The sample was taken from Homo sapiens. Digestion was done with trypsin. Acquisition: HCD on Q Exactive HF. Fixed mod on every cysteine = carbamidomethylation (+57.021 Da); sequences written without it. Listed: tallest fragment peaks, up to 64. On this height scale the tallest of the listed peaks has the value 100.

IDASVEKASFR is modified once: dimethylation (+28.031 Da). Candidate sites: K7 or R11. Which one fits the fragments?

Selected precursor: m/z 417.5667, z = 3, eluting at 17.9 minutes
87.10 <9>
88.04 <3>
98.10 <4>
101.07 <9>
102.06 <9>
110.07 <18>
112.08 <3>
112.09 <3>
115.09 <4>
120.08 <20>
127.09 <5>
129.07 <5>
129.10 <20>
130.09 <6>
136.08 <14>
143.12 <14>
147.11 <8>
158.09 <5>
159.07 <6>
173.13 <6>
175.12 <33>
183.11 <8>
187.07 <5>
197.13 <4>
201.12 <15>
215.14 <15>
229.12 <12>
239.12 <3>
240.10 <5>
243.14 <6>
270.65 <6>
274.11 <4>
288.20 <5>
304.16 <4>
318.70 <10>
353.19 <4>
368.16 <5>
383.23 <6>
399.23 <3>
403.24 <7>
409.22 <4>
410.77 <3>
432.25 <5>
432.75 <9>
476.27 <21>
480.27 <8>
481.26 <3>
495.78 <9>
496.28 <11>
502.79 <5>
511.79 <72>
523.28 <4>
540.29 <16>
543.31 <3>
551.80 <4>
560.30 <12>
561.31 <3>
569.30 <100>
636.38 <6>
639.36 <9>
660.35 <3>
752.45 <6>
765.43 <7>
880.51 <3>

Modification site K7, peptide IDASVEK[Dimethyl]ASFR. K7 accounts for y1 at 175.12, y3 at 409.22 and y4 at 480.27, which R11 cannot do.

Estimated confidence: good
Marked peaks:
569.30,y10++
511.79,y9++
175.12,y1
476.27,y8++
120.08,Imm-F
201.12,a2
560.30,y10-H2O++
229.12,b2
318.70,y5++
102.06,Imm-E
432.75,y7++
480.27,y4
765.43,y6
383.23,y6++
636.38,y5
158.09,y1-NH3
187.07,internal-DA
502.79,y9-H2O++
409.22,y3
274.11,internal-DAS
88.04,Imm-D
112.09,Imm-R-NH3